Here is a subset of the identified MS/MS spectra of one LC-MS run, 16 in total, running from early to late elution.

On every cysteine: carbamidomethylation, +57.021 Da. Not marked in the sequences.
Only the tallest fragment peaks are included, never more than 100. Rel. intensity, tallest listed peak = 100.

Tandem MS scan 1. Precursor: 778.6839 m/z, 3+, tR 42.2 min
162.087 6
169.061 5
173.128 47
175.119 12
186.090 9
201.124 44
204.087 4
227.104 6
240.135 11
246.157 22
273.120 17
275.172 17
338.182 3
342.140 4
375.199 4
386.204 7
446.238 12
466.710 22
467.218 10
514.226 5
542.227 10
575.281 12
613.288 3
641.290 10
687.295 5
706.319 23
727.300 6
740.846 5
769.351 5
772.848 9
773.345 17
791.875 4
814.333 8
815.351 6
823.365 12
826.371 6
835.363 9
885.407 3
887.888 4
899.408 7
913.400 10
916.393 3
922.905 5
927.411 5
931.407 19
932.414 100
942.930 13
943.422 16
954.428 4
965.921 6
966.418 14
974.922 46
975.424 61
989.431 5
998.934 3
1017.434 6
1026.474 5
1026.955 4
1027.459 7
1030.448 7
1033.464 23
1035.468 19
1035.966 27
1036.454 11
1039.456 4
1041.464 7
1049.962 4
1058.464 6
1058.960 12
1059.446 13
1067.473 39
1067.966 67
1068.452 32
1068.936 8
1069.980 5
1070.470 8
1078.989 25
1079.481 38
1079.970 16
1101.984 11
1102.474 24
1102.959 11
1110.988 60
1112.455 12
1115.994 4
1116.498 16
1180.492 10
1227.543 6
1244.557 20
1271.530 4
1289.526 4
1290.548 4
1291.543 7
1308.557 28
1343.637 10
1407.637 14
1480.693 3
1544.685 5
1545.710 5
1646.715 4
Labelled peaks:
* 173.128 = a2
* 175.119 = y1
* 201.124 = b2
* 227.104 = internal PE
* 240.135 = b3-H2O
* 246.157 = y2
* 273.120 = internal SGQ
* 338.182 = internal THV
* 375.199 = y3
* 386.204 = b4
* 446.238 = y4
* 466.710 = y8^2+
* 575.281 = y5
* 706.319 = y6
* 740.846 = y13-CH4SO^2+
* 772.848 = y13^2+
* 773.345 = y13^2+ isotope
* 823.365 = y14^2+
* 835.363 = y7
* 887.888 = y15^2+
* 899.408 = y16-CH4SO^2+
* 927.411 = b9
* 931.407 = y16^2+
* 932.414 = y8
* 942.930 = y17-CH4SO^2+
* 965.921 = y17-H2O^2+
* 966.418 = y17-NH3^2+
* 974.922 = y17^2+
* 975.424 = y17^2+ isotope
* 1030.448 = y18-NH3^2+
* 1033.464 = y9
* 1035.468 = y19-CH4SO^2+
* 1035.966 = y19-CH4SO^2+ isotope
* 1058.464 = y19-H2O^2+
* 1058.960 = y19-NH3^2+
* 1067.473 = y19^2+
* 1067.966 = y19^2+ isotope
* 1101.984 = y20-H2O^2+
* 1102.474 = y20-NH3^2+
* 1110.988 = y20^2+
* 1116.498 = y10-CH4SO
* 1180.492 = y10
* 1244.557 = y11-CH4SO
* 1290.548 = y11-H2O
* 1308.557 = y11
* 1407.637 = y12
* 1480.693 = y13-CH4SO
* 1544.685 = y13
Top candidate: ISGQSSETHVQM(+15.99)TPEMEAEAR (almost certain, 99%)
Modified residues: oxidation on M12
Precursor error: +1.5 ppm
Intensity explained: 69%
Backbone bonds with an ion: 19 of 20
Species: Ramazzottius varieornatus
Observed mass: 2333.030 Da

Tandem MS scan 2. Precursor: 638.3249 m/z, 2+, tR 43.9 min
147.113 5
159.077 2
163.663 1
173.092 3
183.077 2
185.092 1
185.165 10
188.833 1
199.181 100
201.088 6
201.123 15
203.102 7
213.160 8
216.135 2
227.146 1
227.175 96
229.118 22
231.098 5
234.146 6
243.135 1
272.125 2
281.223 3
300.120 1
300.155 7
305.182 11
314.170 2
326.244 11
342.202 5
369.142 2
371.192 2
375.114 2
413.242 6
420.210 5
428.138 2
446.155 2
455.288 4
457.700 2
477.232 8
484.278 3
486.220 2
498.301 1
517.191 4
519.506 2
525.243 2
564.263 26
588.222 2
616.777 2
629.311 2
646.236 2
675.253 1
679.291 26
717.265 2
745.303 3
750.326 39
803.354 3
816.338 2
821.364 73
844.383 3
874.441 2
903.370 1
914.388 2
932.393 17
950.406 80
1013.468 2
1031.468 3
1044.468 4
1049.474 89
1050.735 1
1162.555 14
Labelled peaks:
* 147.113 = y1
* 159.077 = internal AS
* 173.092 = internal EA-CO
* 183.077 = internal EA-H2O
* 185.165 = internal LV-CO
* 199.181 = a2
* 201.088 = internal EA
* 201.123 = internal VE-CO
* 213.160 = internal LV
* 216.135 = y2-H2O
* 227.175 = b2
* 229.118 = internal VE
* 234.146 = y2
* 272.125 = internal EAA
* 300.155 = internal VEA
* 305.182 = y3
* 326.244 = b3
* 342.202 = internal LVE
* 371.192 = internal VEAA
* 375.114 = internal DSGD
* 413.242 = internal LVEA
* 420.210 = y4
* 455.288 = b4
* 477.232 = y5
* 525.243 = y11^2+
* 564.263 = y6
* 679.291 = y7
* 750.326 = y8
* 803.354 = y9-H2O
* 821.364 = y9
* 932.393 = y10-H2O
* 950.406 = y10
* 1031.468 = y11-H2O
* 1049.474 = y11
* 1162.555 = y12
Top candidate: ILVEAADSGDASK (almost certain, 99%)
Modified residues: none
Precursor error: -0.1 ppm
Intensity explained: 90%
Backbone bonds with an ion: 12 of 12
Species: Ramazzottius varieornatus
Observed mass: 1274.635 Da

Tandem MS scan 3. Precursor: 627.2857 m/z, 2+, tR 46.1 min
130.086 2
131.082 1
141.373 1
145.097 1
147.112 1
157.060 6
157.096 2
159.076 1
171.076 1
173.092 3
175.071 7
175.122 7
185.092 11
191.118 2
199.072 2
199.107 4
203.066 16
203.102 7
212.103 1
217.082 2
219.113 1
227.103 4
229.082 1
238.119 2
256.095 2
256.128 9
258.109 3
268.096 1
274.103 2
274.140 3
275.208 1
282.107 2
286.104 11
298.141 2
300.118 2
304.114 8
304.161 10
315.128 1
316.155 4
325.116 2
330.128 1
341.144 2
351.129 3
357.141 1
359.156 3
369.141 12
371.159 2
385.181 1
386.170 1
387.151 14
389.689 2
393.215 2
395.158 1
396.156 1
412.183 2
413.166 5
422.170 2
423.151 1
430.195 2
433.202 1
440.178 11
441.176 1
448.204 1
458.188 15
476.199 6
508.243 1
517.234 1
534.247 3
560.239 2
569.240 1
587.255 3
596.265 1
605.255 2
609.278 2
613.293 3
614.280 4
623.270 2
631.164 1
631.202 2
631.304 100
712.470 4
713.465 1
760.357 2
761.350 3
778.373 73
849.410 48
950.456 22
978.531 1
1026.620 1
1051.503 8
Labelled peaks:
* 145.097 = internal TA-CO
* 173.092 = internal TA
* 175.071 = a2
* 175.122 = y1
* 185.092 = internal TT-H2O
* 191.118 = internal AF-CO
* 199.072 = internal DT-H2O
* 199.107 = internal PT
* 203.066 = b2
* 203.102 = internal TT
* 217.082 = internal DT
* 219.113 = internal AF
* 256.128 = internal TTA-H2O
* 274.140 = internal TTA
* 286.104 = b3-H2O
* 304.114 = b3
* 304.161 = y2
* 316.155 = y5^2+
* 387.151 = b4-H2O
* 389.689 = y6^2+
* 433.202 = y3
* 448.204 = a5
* 458.188 = b5-H2O
* 476.199 = b5
* 534.247 = y4
* 605.255 = b6-H2O
* 613.293 = y5-H2O
* 614.280 = y5-NH3
* 623.270 = b6
* 631.304 = y5
* 760.357 = y6-H2O
* 761.350 = y6-NH3
* 778.373 = y6
* 849.410 = y7
* 950.456 = y8
* 1051.503 = y9
Top candidate: SDTTAFPTEER (almost certain, 99%)
Modified residues: none
Precursor error: -0.2 ppm
Intensity explained: 78%
Backbone bonds with an ion: 9 of 10
Species: Ramazzottius varieornatus
Observed mass: 1252.557 Da

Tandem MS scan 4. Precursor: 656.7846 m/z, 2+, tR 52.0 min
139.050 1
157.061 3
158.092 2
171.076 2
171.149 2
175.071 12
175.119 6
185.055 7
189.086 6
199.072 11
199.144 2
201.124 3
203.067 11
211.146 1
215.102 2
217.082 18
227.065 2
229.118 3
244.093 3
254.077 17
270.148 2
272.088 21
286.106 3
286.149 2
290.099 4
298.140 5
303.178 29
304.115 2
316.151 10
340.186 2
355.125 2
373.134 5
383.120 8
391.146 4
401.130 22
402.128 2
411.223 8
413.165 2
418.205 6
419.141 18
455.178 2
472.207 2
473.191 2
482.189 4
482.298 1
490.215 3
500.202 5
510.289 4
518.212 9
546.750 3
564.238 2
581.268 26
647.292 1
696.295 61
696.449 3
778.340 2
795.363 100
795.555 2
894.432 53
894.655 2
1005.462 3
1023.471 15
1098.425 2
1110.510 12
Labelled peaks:
* 158.092 = y1-NH3
* 171.149 = internal VV-CO
* 175.071 = a2
* 175.119 = y1
* 185.055 = b2-H2O
* 189.086 = internal SE-CO
* 199.072 = internal SE-H2O
* 199.144 = internal VV
* 201.124 = internal EV-CO
* 203.067 = b2
* 215.102 = internal VD
* 217.082 = internal SE
* 229.118 = internal EV
* 244.093 = internal DGA
* 272.088 = b3-H2O
* 286.106 = internal SSE-H2O
* 286.149 = y3-NH3
* 290.099 = b3
* 298.140 = internal SEV-H2O
* 303.178 = y3
* 304.115 = internal SSE
* 316.151 = internal SEV
* 391.146 = a4
* 401.130 = b4-H2O
* 418.205 = y4
* 419.141 = b4
* 490.215 = a5
* 500.202 = b5-H2O
* 518.212 = b5
* 546.750 = y10-H2O^2+
* 564.238 = y5-NH3
* 581.268 = y5
* 696.295 = y6
* 778.340 = y7-NH3
* 795.363 = y7
* 894.432 = y8
* 1005.462 = y9-H2O
* 1023.471 = y9
* 1110.510 = y10
Top candidate: DSSEVVDYDGAR (almost certain, 99%)
Modified residues: none
Precursor error: -2.5 ppm
Intensity explained: 86%
Backbone bonds with an ion: 9 of 11
Species: Ramazzottius varieornatus
Observed mass: 1311.555 Da

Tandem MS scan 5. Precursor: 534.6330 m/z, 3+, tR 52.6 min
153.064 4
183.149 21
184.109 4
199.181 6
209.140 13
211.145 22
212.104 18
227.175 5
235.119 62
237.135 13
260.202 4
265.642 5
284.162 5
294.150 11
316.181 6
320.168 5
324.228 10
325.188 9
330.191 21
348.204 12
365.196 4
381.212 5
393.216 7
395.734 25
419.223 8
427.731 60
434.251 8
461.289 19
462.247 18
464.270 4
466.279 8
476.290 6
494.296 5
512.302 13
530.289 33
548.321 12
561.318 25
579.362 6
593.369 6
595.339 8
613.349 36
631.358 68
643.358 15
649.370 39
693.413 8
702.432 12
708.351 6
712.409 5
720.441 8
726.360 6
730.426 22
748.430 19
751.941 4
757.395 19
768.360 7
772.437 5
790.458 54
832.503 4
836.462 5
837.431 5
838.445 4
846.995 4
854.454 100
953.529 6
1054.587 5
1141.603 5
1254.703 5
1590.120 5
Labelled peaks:
* 183.149 = internal PL-CO
* 184.109 = internal PN-CO
* 199.181 = internal LI-CO
* 209.140 = internal HV-CO
* 211.145 = internal PL
* 212.104 = internal PN
* 227.175 = internal LI
* 235.119 = b2
* 237.135 = internal HV
* 265.642 = y4^2+
* 294.150 = y2
* 316.181 = b6-H2O^2+
* 324.228 = internal PLI
* 325.188 = b6^2+
* 330.191 = b3-H2O
* 348.204 = b3
* 365.196 = internal NLH
* 393.216 = y3
* 395.734 = y7-CH4SO^2+
* 419.223 = y7-NH3^2+
* 427.731 = y7^2+
* 461.289 = b4
* 462.247 = internal PNLH
* 466.279 = y4-CH4SO
* 548.321 = b5
* 561.318 = internal PNLHV
* 579.362 = y5-CH4SO
* 631.358 = b6-H2O
* 643.358 = y5
* 649.370 = b6
* 708.351 = internal PNLHVM(+15.99)
* 720.441 = a7
* 730.426 = b7-H2O
* 748.430 = b7
* 757.395 = y6
* 790.458 = y7-CH4SO
* 837.431 = y7-NH3
* 854.454 = y7
* 953.529 = y8
* 1054.587 = y9
* 1141.603 = y10
* 1254.703 = y11
Top candidate: HPLISTVPNLHVM(+15.99)K (almost certain, 99%)
Modified residues: oxidation on M13
Precursor error: +0.8 ppm
Intensity explained: 79%
Backbone bonds with an ion: 11 of 13
Species: Ramazzottius varieornatus
Observed mass: 1600.877 Da

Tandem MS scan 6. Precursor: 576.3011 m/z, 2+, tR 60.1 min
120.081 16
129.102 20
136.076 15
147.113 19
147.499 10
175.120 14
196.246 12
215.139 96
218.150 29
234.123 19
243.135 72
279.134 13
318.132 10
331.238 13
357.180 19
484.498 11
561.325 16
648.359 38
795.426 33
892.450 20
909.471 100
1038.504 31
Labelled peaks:
* 120.081 = immonium F
* 129.102 = y1-H2O
* 147.113 = y1
* 215.139 = a2
* 218.150 = y2
* 243.135 = b2
* 318.132 = internal STE
* 331.238 = y3
* 357.180 = b3
* 561.325 = y5
* 648.359 = y6
* 795.426 = y7
* 892.450 = y8-NH3
* 909.471 = y8
* 1038.504 = y9
Top candidate: LENFSTEIAK (almost certain, 99%)
Modified residues: none
Precursor error: +0.6 ppm
Intensity explained: 85%
Backbone bonds with an ion: 8 of 9
Species: Ramazzottius varieornatus
Observed mass: 1150.588 Da

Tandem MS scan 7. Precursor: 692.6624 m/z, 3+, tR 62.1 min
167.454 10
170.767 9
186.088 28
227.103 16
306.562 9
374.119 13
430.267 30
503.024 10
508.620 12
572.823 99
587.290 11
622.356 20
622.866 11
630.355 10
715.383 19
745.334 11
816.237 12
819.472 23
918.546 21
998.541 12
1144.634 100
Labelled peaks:
* 186.088 = b2
* 227.103 = internal PE
* 374.119 = internal DEE
* 430.267 = y4
* 572.823 = y10^2+
* 622.356 = y11^2+
* 715.383 = internal PEVNFK
* 816.237 = b7-NH3
* 819.472 = y7
* 918.546 = y8
* 1144.634 = y10
Top candidate: ANNCDEEVPEVNFKPSVK (highly likely, 90%)
Modified residues: only the fixed ones
Precursor error: +1.2 ppm
Intensity explained: 78%
Backbone bonds with an ion: 6 of 17
Species: Ramazzottius varieornatus
Observed mass: 2074.965 Da

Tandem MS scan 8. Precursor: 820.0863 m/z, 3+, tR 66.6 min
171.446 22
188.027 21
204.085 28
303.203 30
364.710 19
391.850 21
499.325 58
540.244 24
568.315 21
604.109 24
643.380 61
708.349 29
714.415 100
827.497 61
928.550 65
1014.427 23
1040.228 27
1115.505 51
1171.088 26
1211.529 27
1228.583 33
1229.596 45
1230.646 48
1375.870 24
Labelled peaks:
* 303.203 = y3
* 499.325 = y5
* 643.380 = y7
* 714.415 = y8
* 827.497 = y9
* 928.550 = y10
* 1115.505 = b12
* 1228.583 = b13
* 1229.596 = b13 isotope
Top candidate: HSTDLTASSSAGLSSQTIAGSPVGVK (highly likely, 90%)
Modified residues: none
Precursor error: +1.0 ppm
Intensity explained: 57%
Backbone bonds with an ion: 8 of 25
Species: Ramazzottius varieornatus
Observed mass: 2457.237 Da

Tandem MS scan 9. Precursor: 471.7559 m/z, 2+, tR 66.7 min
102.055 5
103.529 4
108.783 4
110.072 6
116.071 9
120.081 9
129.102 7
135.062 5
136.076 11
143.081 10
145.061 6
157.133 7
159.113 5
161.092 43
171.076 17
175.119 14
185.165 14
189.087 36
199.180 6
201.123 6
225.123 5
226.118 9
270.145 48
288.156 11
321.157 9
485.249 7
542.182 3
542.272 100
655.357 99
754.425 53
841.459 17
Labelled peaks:
* 120.081 = immonium F
* 136.076 = immonium Y
* 161.092 = a2
* 171.076 = b2-H2O
* 175.119 = y1
* 189.087 = b2
* 270.145 = b3-H2O
* 288.156 = b3
* 321.157 = y2-NH3
* 485.249 = y3
* 542.272 = y4
* 655.357 = y5
* 754.425 = y6
* 841.459 = y7
Top candidate: TSVIGFYR (almost certain, 99%)
Modified residues: none
Precursor error: +0.2 ppm
Intensity explained: 81%
Backbone bonds with an ion: 6 of 7
Species: Ramazzottius varieornatus
Observed mass: 941.497 Da

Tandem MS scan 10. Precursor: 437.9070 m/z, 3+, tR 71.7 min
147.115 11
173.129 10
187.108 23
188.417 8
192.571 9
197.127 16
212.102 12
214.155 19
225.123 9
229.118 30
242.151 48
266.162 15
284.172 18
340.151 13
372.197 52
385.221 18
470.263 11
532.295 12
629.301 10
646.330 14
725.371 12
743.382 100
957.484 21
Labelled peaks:
* 147.115 = y1
* 197.127 = internal VP
* 212.102 = internal PN
* 214.155 = a2
* 225.123 = b2-NH3
* 229.118 = internal ID
* 242.151 = b2
* 266.162 = y2-H2O
* 284.172 = y2
* 372.197 = y6^2+
* 385.221 = y3
* 470.263 = b4
* 532.295 = y4
* 629.301 = y5-NH3
* 646.330 = y5
* 725.371 = y6-H2O
* 743.382 = y6
* 957.484 = y8
Top candidate: IQIDVPNFTHK (almost certain, 99%)
Modified residues: none
Precursor error: +0.7 ppm
Intensity explained: 87%
Backbone bonds with an ion: 9 of 10
Species: Ramazzottius varieornatus
Observed mass: 1310.699 Da

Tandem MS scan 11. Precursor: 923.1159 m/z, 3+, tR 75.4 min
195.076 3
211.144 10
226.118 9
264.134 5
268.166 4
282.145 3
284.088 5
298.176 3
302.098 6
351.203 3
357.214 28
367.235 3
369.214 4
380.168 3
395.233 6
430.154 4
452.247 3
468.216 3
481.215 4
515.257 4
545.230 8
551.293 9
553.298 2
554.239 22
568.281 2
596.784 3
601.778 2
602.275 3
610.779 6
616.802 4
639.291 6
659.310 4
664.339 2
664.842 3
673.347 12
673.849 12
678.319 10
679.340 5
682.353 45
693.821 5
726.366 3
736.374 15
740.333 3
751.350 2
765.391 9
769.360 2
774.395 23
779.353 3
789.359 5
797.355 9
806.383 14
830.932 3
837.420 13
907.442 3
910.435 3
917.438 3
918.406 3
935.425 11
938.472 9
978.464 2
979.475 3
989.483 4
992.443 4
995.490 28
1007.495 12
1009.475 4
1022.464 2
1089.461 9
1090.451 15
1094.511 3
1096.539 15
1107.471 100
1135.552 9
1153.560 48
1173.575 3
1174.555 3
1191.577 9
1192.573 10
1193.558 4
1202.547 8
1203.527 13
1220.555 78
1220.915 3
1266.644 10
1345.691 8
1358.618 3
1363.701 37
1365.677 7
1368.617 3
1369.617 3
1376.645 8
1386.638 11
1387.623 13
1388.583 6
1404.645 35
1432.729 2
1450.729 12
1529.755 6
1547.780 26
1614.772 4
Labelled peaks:
* 211.144 = internal LP
* 226.118 = internal PQ
* 264.134 = internal PSP-H2O
* 268.166 = internal PLG
* 282.145 = internal PSP
* 284.088 = internal EGD-H2O
* 298.176 = internal LPS
* 302.098 = internal EGD
* 357.214 = y3
* 369.214 = internal PLGT
* 380.168 = internal GQGH
* 430.154 = internal QEGD
* 468.216 = b7^2+
* 515.257 = b4
* 545.230 = b9-H2O^2+
* 551.293 = y5
* 553.298 = internal PSPLGT
* 554.239 = b9^2+
* 568.281 = y12-H2O^2+
* 601.778 = b10-H2O^2+
* 602.275 = b10-H2O^2+ isotope
* 610.779 = b10^2+
* 659.310 = b11^2+
* 673.347 = y14-H2O^2+
* 673.849 = y14-H2O^2+ isotope
* 678.319 = b5
* 682.353 = y14^2+
* 693.821 = b12-H2O^2+
* 736.374 = y7
* 751.350 = b13^2+
* 765.391 = y16-H2O^2+
* 774.395 = y16^2+
* 789.359 = b6-NH3
* 806.383 = b6
* 830.932 = y17^2+
* 837.420 = y8
* 917.438 = p-NH3^3+
* 935.425 = b7
* 938.472 = y9
* 978.464 = y10-NH3
* 992.443 = b8
* 995.490 = y10
* 1089.461 = b9-H2O
* 1090.451 = b9-NH3
* 1096.539 = y11
* 1107.471 = b9
* 1135.552 = y12-H2O
* 1153.560 = y12
* 1202.547 = b10-H2O
* 1203.527 = b10-NH3
* 1220.555 = b10
* 1266.644 = y13
* 1345.691 = y14-H2O
* 1363.701 = y14
* 1376.645 = a12
* 1386.638 = b12-H2O
* 1387.623 = b12-NH3
* 1404.645 = b12
* 1432.729 = y15-H2O
* 1450.729 = y15
* 1547.780 = y16
* 1614.772 = b14
Top candidate: QRETYQEGDLPSPLGTGTTGQGHPQL (almost certain, 99%)
Modified residues: none
Precursor error: +1.8 ppm
Intensity explained: 84%
Backbone bonds with an ion: 18 of 25
Species: Ramazzottius varieornatus
Observed mass: 2766.326 Da

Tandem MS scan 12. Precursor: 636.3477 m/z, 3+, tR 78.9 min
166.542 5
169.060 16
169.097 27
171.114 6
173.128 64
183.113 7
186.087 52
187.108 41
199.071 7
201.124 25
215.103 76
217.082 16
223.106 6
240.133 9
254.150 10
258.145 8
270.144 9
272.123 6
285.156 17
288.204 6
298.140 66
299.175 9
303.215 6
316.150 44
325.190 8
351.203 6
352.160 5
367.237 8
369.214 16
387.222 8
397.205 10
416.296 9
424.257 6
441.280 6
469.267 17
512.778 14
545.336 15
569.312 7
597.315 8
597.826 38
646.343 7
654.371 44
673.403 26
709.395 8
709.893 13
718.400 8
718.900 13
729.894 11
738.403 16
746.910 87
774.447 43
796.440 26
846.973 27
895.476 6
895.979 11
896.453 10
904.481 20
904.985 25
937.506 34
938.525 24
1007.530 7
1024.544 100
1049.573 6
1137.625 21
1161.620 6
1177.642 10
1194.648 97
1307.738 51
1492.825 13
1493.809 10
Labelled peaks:
* 171.114 = internal LG
* 173.128 = internal TV-CO
* 183.113 = internal TV-H2O
* 186.087 = internal GQ
* 187.108 = a2
* 199.071 = internal DT-H2O
* 201.124 = internal TV
* 215.103 = b2
* 217.082 = internal DT
* 240.133 = internal TVG-H2O
* 258.145 = internal TVG
* 285.156 = internal VGQ
* 298.140 = b3-H2O
* 303.215 = y2
* 316.150 = b3
* 397.205 = b4-H2O
* 416.296 = y3
* 469.267 = y7^2+
* 512.778 = y8^2+
* 545.336 = y4
* 569.312 = y9^2+
* 597.826 = y10^2+
* 654.371 = y11^2+
* 673.403 = y5
* 709.395 = y12-H2O^2+
* 709.893 = y12-NH3^2+
* 718.400 = y12^2+
* 718.900 = y12^2+ isotope
* 738.403 = y13-NH3^2+
* 746.910 = y13^2+
* 774.447 = y6
* 796.440 = y14^2+
* 846.973 = y15^2+
* 895.476 = y16-H2O^2+
* 895.979 = y16-NH3^2+
* 904.481 = y16^2+
* 904.985 = y16^2+ isotope
* 937.506 = y7
* 1007.530 = y8-NH3
* 1024.544 = y8
* 1137.625 = y9
* 1177.642 = y10-NH3
* 1194.648 = y10
* 1307.738 = y11
* 1492.825 = y13
Top candidate: VDTVGQLGLSYTQELRK (almost certain, 99%)
Modified residues: none
Precursor error: +2.8 ppm
Intensity explained: 84%
Backbone bonds with an ion: 15 of 16
Species: Ramazzottius varieornatus
Observed mass: 1906.021 Da

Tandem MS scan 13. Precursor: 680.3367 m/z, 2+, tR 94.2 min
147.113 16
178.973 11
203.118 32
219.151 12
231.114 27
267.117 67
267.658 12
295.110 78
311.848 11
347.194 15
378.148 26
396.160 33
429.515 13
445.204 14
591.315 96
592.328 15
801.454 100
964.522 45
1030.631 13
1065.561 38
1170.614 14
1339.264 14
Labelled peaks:
* 147.113 = y1
* 231.114 = b2-CH4SO
* 267.117 = a2
* 295.110 = b2
* 347.194 = y3
* 378.148 = b3-H2O
* 396.160 = b3
* 591.315 = y5
* 801.454 = y7
* 964.522 = y8
* 1065.561 = y9
Top candidate: M(+15.99)FTYPLPFAEK (almost certain, 99%)
Modified residues: oxidation on M1
Precursor error: +0.6 ppm
Intensity explained: 77%
Backbone bonds with an ion: 6 of 10
Species: Ramazzottius varieornatus
Observed mass: 1358.659 Da

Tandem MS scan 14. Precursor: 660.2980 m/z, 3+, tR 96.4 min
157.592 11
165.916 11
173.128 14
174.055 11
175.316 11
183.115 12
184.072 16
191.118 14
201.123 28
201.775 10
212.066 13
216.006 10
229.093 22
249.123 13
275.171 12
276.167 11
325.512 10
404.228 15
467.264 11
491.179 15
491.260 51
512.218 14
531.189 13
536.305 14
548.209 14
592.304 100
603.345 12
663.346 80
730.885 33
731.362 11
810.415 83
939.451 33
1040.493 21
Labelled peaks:
* 212.066 = b2-NH3
* 229.093 = b2
* 276.167 = y2
* 404.228 = y3
* 491.260 = y4
* 531.189 = b5-NH3
* 548.209 = b5
* 592.304 = y5
* 663.346 = y6
* 810.415 = y7
* 939.451 = y8
* 1040.493 = y9
Top candidate: NNDGFIDYTEFATSQTR (almost certain, 99%)
Modified residues: none
Precursor error: +0.9 ppm
Intensity explained: 61%
Backbone bonds with an ion: 10 of 16
Species: Ramazzottius varieornatus
Observed mass: 1977.872 Da

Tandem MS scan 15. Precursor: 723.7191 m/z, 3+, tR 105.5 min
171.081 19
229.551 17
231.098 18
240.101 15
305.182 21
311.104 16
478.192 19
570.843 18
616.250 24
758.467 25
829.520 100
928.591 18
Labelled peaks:
* 231.098 = b2
* 305.182 = y3
* 570.843 = y11-NH3^2+
* 616.250 = b5
* 758.467 = y7
* 829.520 = y8
* 928.591 = y9
Top candidate: TEEQQPLGEQTVAQVLLSAK (highly likely, 90%)
Modified residues: none
Precursor error: +1.4 ppm
Intensity explained: 72%
Backbone bonds with an ion: 6 of 19
Species: Ramazzottius varieornatus
Observed mass: 2168.135 Da

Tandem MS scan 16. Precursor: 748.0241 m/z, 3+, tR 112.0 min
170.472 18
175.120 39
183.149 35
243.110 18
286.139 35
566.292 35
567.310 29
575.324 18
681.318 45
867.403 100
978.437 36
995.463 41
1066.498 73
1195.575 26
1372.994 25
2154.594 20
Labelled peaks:
* 175.120 = y1
* 243.110 = internal AGN
* 286.139 = b3
* 566.292 = y4
* 567.310 = b6
* 681.318 = y5
* 867.403 = y6
* 978.437 = y7-NH3
* 995.463 = y7
* 1066.498 = y8
Top candidate: LGDPIAGNFYQAQWDEYVR (highly likely, 90%)
Modified residues: none
Precursor error: +0.6 ppm
Intensity explained: 76%
Backbone bonds with an ion: 8 of 18
Species: Ramazzottius varieornatus
Observed mass: 2241.050 Da

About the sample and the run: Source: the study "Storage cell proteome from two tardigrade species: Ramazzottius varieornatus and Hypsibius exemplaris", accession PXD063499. Species in the dataset: Ramazzottius varieornatus and Hypsibius exemplaris. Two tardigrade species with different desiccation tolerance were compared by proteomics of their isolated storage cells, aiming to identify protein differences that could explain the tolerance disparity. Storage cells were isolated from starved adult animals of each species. Conditions of this sample: material: storage cells; treatment: starved 48 h. The protein sample was treated with trypsin for digestion. The spectra come from Orbitrap Exploris 480, and fragmentation was by HCD.